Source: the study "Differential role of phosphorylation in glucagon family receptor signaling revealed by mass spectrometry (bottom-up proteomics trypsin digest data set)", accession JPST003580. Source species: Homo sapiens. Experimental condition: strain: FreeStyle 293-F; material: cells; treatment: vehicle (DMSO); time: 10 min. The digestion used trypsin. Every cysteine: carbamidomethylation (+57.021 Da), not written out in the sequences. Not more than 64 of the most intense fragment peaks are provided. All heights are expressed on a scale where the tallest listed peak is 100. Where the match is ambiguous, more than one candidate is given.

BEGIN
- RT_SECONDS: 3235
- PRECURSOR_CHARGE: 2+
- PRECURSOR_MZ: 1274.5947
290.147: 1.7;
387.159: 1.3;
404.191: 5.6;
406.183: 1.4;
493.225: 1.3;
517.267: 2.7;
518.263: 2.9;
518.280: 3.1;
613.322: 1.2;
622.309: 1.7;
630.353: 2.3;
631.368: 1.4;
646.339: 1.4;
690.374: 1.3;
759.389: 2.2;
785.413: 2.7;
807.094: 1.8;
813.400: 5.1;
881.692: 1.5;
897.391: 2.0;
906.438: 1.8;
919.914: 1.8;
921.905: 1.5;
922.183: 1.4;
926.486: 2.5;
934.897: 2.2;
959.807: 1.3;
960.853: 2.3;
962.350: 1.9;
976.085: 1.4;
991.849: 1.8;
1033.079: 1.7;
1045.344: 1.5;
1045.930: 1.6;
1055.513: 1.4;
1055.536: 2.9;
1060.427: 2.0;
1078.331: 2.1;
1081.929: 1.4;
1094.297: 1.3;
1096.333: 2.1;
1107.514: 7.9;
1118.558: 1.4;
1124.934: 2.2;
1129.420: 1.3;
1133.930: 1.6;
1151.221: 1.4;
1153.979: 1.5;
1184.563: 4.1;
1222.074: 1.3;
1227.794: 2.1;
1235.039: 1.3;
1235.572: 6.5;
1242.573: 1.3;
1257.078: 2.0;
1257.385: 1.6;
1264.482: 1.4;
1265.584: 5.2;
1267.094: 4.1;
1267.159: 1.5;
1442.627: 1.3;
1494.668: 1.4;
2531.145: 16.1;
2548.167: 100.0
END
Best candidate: IAQLEEELEEEQSNM[Oxidation]ELLNDR - confident
Modified residues: oxidation on M15 | Chemical formula: C104H170N28O44S | Calculated mass: 2547.1646 Da | Intensity explained: 61% | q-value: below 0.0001 | Source protein: Myosin-10 (MYH10, P35580) | Protein positions: 1738-1758 | Precursor neutral mass: 2547.175 Da
Fragment matches: y2 290.15, y3-17 387.16, y3 404.19, y4 517.27, y5-17 613.32, y5 630.35, y6 759.39, b7 813.40, y7 906.44, b8 926.49, b9 1055.54, y9 1107.51, b10 1184.56, y10 1235.57, prec-18^2 1265.58, prec 2548.17